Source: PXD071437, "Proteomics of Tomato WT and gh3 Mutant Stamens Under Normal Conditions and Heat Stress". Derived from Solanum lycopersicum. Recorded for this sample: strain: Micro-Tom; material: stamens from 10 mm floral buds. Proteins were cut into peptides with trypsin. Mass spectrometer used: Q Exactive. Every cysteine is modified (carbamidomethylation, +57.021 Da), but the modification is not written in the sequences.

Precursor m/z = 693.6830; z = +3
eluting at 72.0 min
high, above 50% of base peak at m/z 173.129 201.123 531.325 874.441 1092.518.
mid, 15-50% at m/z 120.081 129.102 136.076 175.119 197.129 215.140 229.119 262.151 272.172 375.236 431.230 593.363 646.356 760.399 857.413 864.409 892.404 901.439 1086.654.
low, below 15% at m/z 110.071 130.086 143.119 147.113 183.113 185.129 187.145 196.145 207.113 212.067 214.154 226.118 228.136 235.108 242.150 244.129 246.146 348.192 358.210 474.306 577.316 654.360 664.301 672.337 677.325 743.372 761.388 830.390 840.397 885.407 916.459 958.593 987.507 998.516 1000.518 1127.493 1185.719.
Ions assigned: 120.081 Imm-F | 173.129 a2 | 175.119 y1 | 183.113 b2-H2O | 201.123 b2 | 228.136 int. LN | 229.119 int. ID | 244.129 int. DK | 262.151 y2 | 358.210 y3-NH3 | 375.236 y3 | 474.306 y4 | 531.325 y5 | 646.356 y6 | 743.372 y7-NH3 | 760.399 y7 | 857.413 y8-NH3 | 864.409 b8 | 874.441 y8 | 1092.518 b10
Candidates: {"SIDKGFTDLDLNNDGVLSR": "99%"}
Mods: none
Calculated monoisotopic mass: 2078.0280 Da
Error: -0.4 ppm
Matched intensity: 61%